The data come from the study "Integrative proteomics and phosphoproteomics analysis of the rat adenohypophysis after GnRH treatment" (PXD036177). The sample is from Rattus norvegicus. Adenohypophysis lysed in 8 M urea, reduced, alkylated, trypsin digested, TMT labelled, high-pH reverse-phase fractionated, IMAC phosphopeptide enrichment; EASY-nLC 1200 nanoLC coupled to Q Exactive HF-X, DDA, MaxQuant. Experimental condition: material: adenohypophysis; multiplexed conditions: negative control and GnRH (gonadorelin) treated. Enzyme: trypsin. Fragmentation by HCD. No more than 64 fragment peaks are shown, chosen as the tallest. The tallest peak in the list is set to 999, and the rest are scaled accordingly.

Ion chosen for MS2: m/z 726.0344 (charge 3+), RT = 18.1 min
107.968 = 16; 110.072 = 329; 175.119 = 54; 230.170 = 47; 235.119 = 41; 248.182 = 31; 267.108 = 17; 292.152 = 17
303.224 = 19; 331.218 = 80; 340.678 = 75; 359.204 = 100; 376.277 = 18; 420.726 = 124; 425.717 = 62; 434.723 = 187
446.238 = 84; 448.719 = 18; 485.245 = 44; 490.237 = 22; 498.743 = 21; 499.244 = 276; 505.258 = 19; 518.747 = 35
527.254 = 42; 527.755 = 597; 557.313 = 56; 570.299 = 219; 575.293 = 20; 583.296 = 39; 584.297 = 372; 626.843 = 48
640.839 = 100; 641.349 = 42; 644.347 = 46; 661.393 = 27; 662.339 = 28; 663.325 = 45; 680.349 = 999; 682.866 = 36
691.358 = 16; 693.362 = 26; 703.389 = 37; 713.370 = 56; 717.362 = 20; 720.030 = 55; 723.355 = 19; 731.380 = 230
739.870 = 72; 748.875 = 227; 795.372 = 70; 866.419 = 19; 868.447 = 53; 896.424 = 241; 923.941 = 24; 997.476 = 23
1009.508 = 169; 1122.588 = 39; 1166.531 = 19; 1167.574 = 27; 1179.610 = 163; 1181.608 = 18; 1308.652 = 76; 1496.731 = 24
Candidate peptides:
1. [TMT6plex]-TPESSHEGLITDPHSPSR - secure, 99%
PTMs: a TMT 6/10/11-plex tag on the N-terminus; Chemical formula: C89[13C]4H147N26[15N]O33; Error: +2.5 ppm; Explained intensity: 87%; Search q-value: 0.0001; Organism: Rattus norvegicus; Observed mass: 2175.081 Da; Order taken from the database: P2-E3, P16-S17
Peaks accounted for: y1 = 175.119 | y3 = 359.204 | y4 = 446.238 | y5 = 583.296 | y5 2+ = 292.152 | y6 = 680.349 | y6 2+ = 340.678 | y7 = 795.372 | y8 = 896.424 | y8 2+ = 448.719 | y9 = 1009.508 | y9 2+ = 505.258 | y10 = 1122.588 | y11 = 1179.610 | y12 = 1308.652 | y13 2+ = 723.355 | b1 = 331.218 | b3 = 557.313 | b4 = 644.347 | b5 = 731.380 | b6 = 868.447 | b6 2+ = 434.723 | b7 = 997.476 | b7 2+ = 499.244 | b8 2+ = 527.755 | b9 = 1167.574 | b9 2+ = 584.297 | b10 2+ = 640.839 | b11 2+ = 691.358 | b12 = 1496.731 | b12 2+ = 748.875 | y6-H2O = 662.339 | y6-NH3 = 663.325 | b5-H2O = 713.370 | b6-H2O 2+ = 425.717 | b7-H2O 2+ = 490.237 | b8-H2O 2+ = 518.747 | b9-H2O 2+ = 575.293 | b12-H2O 2+ = 739.870 | a1 = 303.224 | precursor-H2O 3+ = 720.030 | internal PH = 235.119 | internal HE = 267.108 | immonium H = 110.072 | intact tag = 230.170